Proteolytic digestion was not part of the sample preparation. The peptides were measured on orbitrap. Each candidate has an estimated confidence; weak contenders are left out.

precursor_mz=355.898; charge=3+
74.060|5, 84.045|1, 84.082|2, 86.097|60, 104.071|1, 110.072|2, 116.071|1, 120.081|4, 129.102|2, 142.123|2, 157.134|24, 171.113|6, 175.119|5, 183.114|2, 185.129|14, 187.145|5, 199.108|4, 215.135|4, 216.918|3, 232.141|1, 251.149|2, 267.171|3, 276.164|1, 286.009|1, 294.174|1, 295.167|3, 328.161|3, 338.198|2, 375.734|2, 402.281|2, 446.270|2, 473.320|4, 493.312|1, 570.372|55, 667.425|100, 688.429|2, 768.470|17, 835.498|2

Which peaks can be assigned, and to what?
175.119 y1 +R; 402.281 y3 +VK; 473.320 y4 +A; 570.372 y5 +P; 667.425 y6 +P; 768.470 y7 +T; 185.129 b2 +LA; 375.734 y7-18(2+); 157.134 a2; 171.113 internal-AV; 199.108 internal-TP; 493.312 internal-PPAVK; 74.060 imm T; 84.082 imm K-17; 86.097 imm L/I

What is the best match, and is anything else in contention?
LAITPPAVKR
Certainty: 0.99
Other candidates: none close

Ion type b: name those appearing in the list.
b2.

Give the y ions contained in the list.
y1, y3, y4, y5, y6 and y7.

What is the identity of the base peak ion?
Ion y6 is the peak at m/z 667.425: the last 6 residues (PPAVKR), charge 1+.